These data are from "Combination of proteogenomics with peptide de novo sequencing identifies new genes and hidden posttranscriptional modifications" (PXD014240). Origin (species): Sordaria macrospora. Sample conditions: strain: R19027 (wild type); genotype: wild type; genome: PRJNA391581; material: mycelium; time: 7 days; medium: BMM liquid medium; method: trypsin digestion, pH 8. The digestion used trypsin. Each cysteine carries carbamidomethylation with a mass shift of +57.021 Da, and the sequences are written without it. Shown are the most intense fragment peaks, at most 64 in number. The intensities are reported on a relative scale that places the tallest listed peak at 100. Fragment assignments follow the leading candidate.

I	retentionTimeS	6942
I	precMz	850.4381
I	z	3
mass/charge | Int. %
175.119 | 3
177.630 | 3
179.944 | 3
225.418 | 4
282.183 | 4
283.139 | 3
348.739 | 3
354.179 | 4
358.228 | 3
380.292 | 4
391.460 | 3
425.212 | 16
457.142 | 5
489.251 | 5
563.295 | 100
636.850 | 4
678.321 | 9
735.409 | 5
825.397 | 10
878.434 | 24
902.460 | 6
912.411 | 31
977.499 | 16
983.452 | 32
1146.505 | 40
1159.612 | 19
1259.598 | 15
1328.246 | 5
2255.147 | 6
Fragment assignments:
y1 +R 175.12
y4 +PYQ 563.30
y5 +D 678.32
y6 +F 825.40
y7 +S 912.41
y8 +A 983.45
y9 +Y 1146.51
y10 +L 1259.60
b3 +PNA 283.14
b4 +A 354.18
b5 +A 425.21
b10 878.43
b11 +V 977.50
b13-H2O 1159.61
Sequences that fit:
- PNAAAPEGGLVLSILYASFDPYQR (0.99)
Modified residues: none; Chemical formula: C117H177N29O35; Monoisotopic mass: 2548.2962 Da; Precursor error: -1.5 ppm; Protein: Dehydrogenase FUB6 (SMACR_05844, A0A8S8ZIN7); Position in protein: 34-57; Taxon: Sordaria macrospora; Precursor neutral mass: 2548.292 Da; Termini: one end was not made by the enzyme; Order not fixed by the main ion series: P1-A3, P6-L10, L12-I14, P21-Q23